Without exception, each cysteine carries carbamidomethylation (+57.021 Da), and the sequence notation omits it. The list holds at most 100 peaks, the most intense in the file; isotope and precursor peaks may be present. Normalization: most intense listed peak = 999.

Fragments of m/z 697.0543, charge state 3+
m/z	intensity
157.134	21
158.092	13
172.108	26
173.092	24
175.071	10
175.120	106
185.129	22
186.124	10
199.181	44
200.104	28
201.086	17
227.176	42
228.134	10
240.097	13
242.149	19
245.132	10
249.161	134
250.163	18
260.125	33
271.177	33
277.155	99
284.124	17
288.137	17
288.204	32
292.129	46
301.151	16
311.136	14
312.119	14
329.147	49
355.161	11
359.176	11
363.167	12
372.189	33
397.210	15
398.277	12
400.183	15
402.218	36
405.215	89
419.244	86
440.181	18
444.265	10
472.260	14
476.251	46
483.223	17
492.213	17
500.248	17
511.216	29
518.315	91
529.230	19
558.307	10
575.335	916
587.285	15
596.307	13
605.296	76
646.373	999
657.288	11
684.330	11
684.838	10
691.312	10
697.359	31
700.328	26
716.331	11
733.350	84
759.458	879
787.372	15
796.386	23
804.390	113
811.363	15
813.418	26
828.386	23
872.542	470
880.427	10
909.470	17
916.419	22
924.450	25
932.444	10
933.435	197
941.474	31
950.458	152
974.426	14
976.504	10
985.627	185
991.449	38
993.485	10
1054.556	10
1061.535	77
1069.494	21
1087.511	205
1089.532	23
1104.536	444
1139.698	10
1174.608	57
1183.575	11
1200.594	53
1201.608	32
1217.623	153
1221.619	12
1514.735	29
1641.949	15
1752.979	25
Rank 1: IYQAEQAEK(+43.01)LLLAGVMLR
Reliability: 0.90
PTMs: carbamylation on K9
Theoretical neutral mass: 2088.1401 Da
Precursor error: +0.4 ppm
Cleavages seen: 16 of 17
Protein: Bifunctional protein GlmU (glmU, A0A7H8UB14)
Residues: 238-255
Protein's organism: Enterobacter cloacae
Neutral mass: 2088.141 Da
Order not fixed by the main ion series: I1-Y2
Peak labels:
- 157.134: int. LA-CO
- 158.092: y1-NH3
- 172.108: int. QA-CO
- 173.092: int. AE-CO
- 175.120: y1
- 185.129: int. LA
- 199.181: int. LL-CO
- 200.104: int. QA
- 201.086: int. AE
- 227.176: int. LL
- 228.134: int. AGV
- 242.149: int. LAG
- 245.132: int. ML
- 249.161: a2
- 250.163: a2 M+1
- 271.177: y2-NH3
- 277.155: b2
- 288.137: int. GVM
- 288.204: y2
- 292.129: int. YQ
- 301.151: int. EK(+43.01)
- 311.136: int. QAE-H2O
- 329.147: int. QAE
- 359.176: int. AGVM
- 363.167: int. YQA
- 372.189: int. AEK(+43.01)
- 398.277: int. K(+43.01)LL
- 400.183: int. AEQA
- 402.218: y3-NH3
- 405.215: b3
- 419.244: y3
- 476.251: b4
- 492.213: int. YQAE
- 500.248: int. QAEK(+43.01)
- 518.315: y4
- 558.307: y5-NH3
- 575.335: y5
- 587.285: b5-H2O
- 605.296: b5
- 646.373: y6
- 716.331: b6-NH3
- 733.350: b6
- 759.458: y7
- 787.372: b7-NH3
- 804.390: b7
- 872.542: y8
- 933.435: b8
- 985.627: y9
- 1087.511: b9-NH3
- 1104.536: b9
- 1139.698: y10-NH3
- 1200.594: b10-NH3
- 1201.608: b10-NH3 M+1
- 1217.623: b10

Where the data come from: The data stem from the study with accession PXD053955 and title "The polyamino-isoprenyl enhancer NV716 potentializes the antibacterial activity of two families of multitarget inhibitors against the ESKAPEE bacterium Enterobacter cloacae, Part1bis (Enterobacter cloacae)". The analysed material came from Enterobacter cloacae. Sample conditions: strain: ATCC 23355; material: cell lysate; extract: streptavidin enrichment of click-labelled proteins. The sample was digested using trypsin. Instrument: Q Exactive Plus. Multiply charged fragments may be listed at their singly charged m/z, since the data were charge-deconvoluted.